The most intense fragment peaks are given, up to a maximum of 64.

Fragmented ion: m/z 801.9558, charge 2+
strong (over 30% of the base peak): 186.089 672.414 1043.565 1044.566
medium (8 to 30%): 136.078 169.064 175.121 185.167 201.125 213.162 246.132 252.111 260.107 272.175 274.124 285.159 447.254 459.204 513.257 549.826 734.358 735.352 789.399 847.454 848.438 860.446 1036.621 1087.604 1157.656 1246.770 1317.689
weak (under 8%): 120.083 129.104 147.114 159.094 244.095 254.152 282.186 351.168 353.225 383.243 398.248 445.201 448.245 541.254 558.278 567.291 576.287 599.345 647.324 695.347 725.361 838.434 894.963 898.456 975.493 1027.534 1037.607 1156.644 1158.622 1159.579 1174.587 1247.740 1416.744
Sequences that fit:
  SGDPPLGALLAVEHVK - 0.80
Precursor neutral mass: 1601.897 Da
What each peak is: y1-H2O = 129.104, y1 = 147.114, y3 = 383.243, b6 = 567.291, y13++ = 672.414, b8 = 695.347, y10 = 1036.621, y12 = 1246.770

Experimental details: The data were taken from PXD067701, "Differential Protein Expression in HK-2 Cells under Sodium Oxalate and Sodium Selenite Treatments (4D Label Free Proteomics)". The biological source of the sample is Homo sapiens. Digested with trypsin. Fragmentation: HCD; instrument: Q Exactive.